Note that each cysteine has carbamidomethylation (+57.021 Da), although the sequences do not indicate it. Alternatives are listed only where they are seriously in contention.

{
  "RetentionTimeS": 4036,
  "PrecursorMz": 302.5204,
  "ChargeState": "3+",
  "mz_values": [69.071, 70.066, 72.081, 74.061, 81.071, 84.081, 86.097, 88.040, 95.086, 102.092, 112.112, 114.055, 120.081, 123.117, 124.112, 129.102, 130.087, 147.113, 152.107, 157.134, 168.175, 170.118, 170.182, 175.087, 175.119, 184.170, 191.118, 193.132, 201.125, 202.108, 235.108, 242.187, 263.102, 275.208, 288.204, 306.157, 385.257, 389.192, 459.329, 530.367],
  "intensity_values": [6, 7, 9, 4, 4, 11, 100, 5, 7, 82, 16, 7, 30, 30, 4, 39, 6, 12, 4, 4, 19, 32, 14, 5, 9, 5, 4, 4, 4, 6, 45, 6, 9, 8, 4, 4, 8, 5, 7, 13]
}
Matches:
* IDFAALKK: 0.95
Modifications: none
Formula: C43H72N10O11
Calculated mass: 904.5382 Da
Precursor mass error: +1.3 ppm
Explained intensity: 40%
Backbone bonds with an ion: 4 of 7
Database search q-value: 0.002
Stretches of unproven order: I1-F3, A5-L6
Marked peaks: 147.113 (y1), 74.061 (y1++), 275.208 (y2), 459.329 (y4), 530.367 (y5), 129.102 (y1-H2O), 130.087 (y1-NH3), 201.125 (a2), 84.081 (imm. K-NH3), 86.097 (imm. L/I), 88.040 (imm. D), 120.081 (imm. F)

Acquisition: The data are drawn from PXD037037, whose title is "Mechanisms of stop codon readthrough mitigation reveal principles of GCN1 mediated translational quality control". Species in the dataset: Caenorhabditis elegans and Homo sapiens. The digesting enzyme was trypsin. Tandem mass spectra were obtained on Q Exactive HF by means of HCD fragmentation.